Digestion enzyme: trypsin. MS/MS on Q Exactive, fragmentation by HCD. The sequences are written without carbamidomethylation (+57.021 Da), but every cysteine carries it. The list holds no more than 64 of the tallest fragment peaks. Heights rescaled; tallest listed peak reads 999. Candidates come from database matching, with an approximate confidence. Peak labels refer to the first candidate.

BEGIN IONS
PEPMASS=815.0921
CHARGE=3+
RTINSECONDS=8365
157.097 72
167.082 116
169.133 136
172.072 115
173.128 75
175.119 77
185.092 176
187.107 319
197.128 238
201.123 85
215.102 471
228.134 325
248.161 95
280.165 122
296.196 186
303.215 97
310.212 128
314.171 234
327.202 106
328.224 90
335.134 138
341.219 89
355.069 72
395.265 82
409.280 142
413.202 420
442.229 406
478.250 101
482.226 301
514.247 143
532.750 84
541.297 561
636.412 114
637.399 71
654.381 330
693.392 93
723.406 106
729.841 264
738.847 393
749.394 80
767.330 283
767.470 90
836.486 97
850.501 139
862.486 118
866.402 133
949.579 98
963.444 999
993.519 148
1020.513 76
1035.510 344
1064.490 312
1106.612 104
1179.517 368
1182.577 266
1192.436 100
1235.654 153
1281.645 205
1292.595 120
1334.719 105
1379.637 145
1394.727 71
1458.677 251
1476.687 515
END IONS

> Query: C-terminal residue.
Lysine, symbol K.

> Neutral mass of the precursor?
Mass (neutral) 2442.254 Da, computed as (m/z − 1.00728) × 3.

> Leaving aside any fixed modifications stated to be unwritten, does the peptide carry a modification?
None to report.

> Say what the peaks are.
248.161 y2; 478.250 y4; 767.330 y6; 963.444 y8; 482.226 y8++; 1064.490 y9; 532.750 y9++; 1179.517 y10; 1292.595 y11; 1379.637 y12; 1476.687 y13; 738.847 y13++; 215.102 b2; 314.171 b3; 442.229 b4; 541.297 b5; 654.381 b6; 767.470 b7; 1458.677 y13-H2O; 729.841 y13-H2O++; 850.501 b8-H2O; 949.579 b9-H2O; 187.107 a2; 157.097 internal-PS-CO; 167.082 internal-PS-H2O; 169.133 internal-VP-CO; 173.128 internal-TV-CO; 185.092 internal-PS; 197.128 internal-VP; 201.123 internal-TV; 228.134 internal-VQ; 310.212 internal-IIT-H2O; 327.202 internal-VVQ; 328.224 internal-IIT; 341.219 internal-QVI; 413.202 internal-PSLD; 514.247 internal-PSLDT

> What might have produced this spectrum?
DVVQVIITVPSLDTPVCETETK
Estimated confidence: 99%

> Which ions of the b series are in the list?
b2, b3, b4, b5, b6 and b7.

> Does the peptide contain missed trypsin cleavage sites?
No.

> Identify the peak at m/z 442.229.
That peak, m/z 442.229, is b4: the first 4 residues (DVVQ), charge 1+.